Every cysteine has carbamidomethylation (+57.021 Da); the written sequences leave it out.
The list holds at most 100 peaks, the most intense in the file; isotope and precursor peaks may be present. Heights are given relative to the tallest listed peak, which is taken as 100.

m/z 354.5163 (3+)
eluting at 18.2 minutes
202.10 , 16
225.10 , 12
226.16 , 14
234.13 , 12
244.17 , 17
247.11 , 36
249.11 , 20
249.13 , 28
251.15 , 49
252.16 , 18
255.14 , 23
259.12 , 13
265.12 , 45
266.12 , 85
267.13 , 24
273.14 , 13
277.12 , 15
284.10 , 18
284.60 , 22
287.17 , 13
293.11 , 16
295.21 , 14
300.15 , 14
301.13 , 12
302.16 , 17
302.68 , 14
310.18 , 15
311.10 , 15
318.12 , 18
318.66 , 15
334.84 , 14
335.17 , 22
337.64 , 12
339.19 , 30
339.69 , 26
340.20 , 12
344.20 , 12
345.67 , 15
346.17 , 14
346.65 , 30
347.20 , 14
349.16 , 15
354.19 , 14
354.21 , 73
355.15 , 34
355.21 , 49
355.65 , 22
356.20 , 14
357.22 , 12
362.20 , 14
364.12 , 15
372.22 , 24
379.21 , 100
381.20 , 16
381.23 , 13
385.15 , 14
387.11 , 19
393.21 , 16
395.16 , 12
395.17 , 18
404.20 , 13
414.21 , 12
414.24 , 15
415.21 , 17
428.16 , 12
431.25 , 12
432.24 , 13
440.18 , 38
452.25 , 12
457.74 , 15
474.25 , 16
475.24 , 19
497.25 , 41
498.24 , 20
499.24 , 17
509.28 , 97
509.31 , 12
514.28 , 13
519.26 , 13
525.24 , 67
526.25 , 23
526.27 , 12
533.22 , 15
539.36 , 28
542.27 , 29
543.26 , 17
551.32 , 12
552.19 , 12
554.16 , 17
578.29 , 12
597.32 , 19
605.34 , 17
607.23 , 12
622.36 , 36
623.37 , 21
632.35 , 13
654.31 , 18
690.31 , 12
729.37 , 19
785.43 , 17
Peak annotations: 509.28 = y4; 354.21 = y3-18; 440.18 = b3; 622.36 = y5; 249.13 = a2; 372.22 = y3; 255.14 = y4^2; 623.37 = y5 iso1; 605.34 = y5-17; 244.17 = y2; 785.43 = y6; 393.21 = y6^2; 277.12 = b2; 457.74 = y7^2; 690.31 = b5
Call: FEYLHQPK
Posterior probability: 0.99
Precursor error: -6.7 ppm; Matched intensity: 21%; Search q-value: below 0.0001; Neutral mass: 1060.527 Da; Residues whose order the peaks leave open: P7-K8

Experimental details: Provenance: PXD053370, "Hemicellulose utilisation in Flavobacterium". Source organism: Flavobacterium sp. F52. Peptides were generated by digestion with trypsin. Spectra from Orbitrap Fusion.